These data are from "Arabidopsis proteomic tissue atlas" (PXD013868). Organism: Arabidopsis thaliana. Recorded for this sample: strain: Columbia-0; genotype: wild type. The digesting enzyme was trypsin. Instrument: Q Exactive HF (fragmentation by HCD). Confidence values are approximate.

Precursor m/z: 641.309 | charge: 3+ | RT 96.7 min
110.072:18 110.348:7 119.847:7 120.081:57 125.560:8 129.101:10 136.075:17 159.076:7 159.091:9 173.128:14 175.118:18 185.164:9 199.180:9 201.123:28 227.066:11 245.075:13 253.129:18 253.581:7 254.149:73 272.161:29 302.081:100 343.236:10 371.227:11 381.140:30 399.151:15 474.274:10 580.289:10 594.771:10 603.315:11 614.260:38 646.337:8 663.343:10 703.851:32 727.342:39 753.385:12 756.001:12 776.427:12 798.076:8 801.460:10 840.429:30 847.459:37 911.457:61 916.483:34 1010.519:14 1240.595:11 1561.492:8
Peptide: EDATVDDFIDVVEGNRK
How sure: confident
Next best: nothing close
Modifications: none | Cleavages seen: 8 of 16 | Order taken from the database: E1-D2, A3-T4, D7-I9, G14-K17
Assignments:
120.081	immonium F
129.101	y1-H2O
227.066	b2-H2O
245.075	b2
254.149	internal ATV-H2O
272.161	internal ATV
399.151	b4-H2O
474.274	y4
603.315	y5
646.337	y11++
703.851	y12++
753.385	y13++
801.460	y7
916.483	y8